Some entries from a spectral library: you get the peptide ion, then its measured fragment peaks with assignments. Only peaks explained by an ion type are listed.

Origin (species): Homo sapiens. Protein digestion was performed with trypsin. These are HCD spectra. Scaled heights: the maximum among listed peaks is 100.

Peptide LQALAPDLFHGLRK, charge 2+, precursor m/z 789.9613
157.134=14 [internal AL-CO]
185.129=23 [internal AL]
200.104=7 [internal QA]
213.088=7 [internal PD]
225.124=23 [b2-NH3+]
242.151=83 [b2+]
256.166=20 [internal ALA]
295.177=6 [b3-H2O+]
296.161=18 [b3-NH3+]
313.188=100 [b3+]
384.225=30 [internal QALA]
398.278=8 [a4+]
426.272=7 [b4+]
473.321=14 [y4+]
610.383=14 [y5+]
757.449=12 [y6+]
870.531=40 [y7+]
1065.595=7 [y9-NH3+]
1082.613=96 [y9+]
1153.654=34 [y10+]
1266.734=9 [y11+]
1337.774=27 [y12+]
Estimated confidence: 99%